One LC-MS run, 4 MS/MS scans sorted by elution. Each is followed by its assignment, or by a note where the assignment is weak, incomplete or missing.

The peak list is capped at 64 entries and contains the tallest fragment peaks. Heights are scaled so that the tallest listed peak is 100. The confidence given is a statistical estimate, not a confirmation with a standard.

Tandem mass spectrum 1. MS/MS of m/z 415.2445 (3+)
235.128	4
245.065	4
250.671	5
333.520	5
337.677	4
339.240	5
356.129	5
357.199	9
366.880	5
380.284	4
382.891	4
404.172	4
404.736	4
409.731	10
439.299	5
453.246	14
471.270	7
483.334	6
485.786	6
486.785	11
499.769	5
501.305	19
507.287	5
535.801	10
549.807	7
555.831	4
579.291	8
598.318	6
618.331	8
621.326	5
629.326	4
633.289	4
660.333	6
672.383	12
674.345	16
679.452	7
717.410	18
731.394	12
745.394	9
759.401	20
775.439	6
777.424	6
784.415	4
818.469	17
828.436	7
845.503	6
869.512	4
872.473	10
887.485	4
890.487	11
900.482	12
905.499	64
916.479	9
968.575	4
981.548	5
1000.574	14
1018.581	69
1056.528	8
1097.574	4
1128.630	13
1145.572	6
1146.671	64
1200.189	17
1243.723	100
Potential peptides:
1) PKLSTTDRVVK [high, 95%]
Formula: C54H98N16O17
Theoretical neutral mass: 1242.7296 Da
Error: -14.4 ppm
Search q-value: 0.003
From protein: Protein phosphatase 3 catalytic subunit alpha (Ppp3ca, P63329)
Position in protein: 9-19
Ion assignments: y6 (717.410) | y7 (818.469) | y7^2+ (409.731) | y8 (905.499) | y8^2+ (453.246) | y9 (1018.581) | y10 (1146.671) | y10^3+ (382.891) | b3 (339.240) | b9^2+ (499.769) | y4-H2O (483.334) | y8-H2O (887.485) | y9-H2O (1000.574) | y10-H2O (1128.630) | b9-NH3 (981.548) | precursor (1243.723)

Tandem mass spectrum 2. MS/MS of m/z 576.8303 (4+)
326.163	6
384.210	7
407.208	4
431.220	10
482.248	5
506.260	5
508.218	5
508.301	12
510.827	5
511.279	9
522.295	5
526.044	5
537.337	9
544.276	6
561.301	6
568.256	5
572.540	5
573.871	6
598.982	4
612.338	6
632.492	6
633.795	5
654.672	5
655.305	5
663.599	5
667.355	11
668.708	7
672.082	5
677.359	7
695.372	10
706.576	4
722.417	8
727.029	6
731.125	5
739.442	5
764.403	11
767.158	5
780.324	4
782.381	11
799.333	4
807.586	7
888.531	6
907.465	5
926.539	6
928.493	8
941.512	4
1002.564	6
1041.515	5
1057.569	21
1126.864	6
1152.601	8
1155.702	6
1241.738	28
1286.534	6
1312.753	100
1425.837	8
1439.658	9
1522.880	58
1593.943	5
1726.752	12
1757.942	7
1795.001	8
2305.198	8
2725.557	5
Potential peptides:
1) GKPLDPSSPLALALAARERALAS [moderate, 65%]
Ion assignments: y10 (1057.569) | y12 (1241.738) | y13 (1312.753) | y14 (1425.837) | y15 (1522.880) | y15^3+ (508.301) | y16^3+ (537.337) | b5 (511.279) | b7 (695.372) | b8 (782.381) | y9-H2O (926.539) | y12-H2O^2+ (612.338) | y18-H2O^2+ (888.531) | y20-H2O^2+ (1002.564) | b7-H2O (677.359) | b8-H2O (764.403) | b9-H2O^2+ (431.220) | int PLD (326.163) | int PSSPL (482.248)

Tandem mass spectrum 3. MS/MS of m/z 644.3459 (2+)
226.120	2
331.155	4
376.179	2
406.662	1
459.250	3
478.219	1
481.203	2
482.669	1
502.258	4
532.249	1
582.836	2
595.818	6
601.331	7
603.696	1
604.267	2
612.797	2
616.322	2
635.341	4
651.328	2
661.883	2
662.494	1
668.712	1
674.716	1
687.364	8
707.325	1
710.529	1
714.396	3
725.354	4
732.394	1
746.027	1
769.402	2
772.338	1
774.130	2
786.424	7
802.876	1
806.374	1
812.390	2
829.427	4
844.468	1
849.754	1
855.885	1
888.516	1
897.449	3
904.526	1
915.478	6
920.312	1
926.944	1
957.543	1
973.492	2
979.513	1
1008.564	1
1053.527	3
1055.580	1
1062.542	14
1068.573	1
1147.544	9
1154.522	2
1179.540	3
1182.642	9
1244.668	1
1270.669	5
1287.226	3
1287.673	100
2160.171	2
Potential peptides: not identified

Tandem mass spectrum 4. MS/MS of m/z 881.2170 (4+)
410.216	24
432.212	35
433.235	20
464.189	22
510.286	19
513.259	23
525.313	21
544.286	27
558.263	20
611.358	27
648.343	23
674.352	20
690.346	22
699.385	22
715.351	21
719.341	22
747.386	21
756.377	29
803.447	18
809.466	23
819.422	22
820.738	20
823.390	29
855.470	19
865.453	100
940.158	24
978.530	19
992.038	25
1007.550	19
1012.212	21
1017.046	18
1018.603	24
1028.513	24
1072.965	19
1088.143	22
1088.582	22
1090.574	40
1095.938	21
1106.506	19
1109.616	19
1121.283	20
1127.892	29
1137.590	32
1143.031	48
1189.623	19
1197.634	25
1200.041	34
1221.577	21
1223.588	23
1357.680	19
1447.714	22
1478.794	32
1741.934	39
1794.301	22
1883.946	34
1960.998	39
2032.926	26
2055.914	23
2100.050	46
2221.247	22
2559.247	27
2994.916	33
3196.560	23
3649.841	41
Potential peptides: unidentified

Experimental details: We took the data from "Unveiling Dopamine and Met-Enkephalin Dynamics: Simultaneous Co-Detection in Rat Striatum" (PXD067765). The analysed material came from Rattus norvegicus. Conditions of this sample: material: striatal slice releasate; extract: C18 microbead capture. Enzyme field: none; sample not digested. Tandem mass spectra were obtained on timsTOF Pro 2.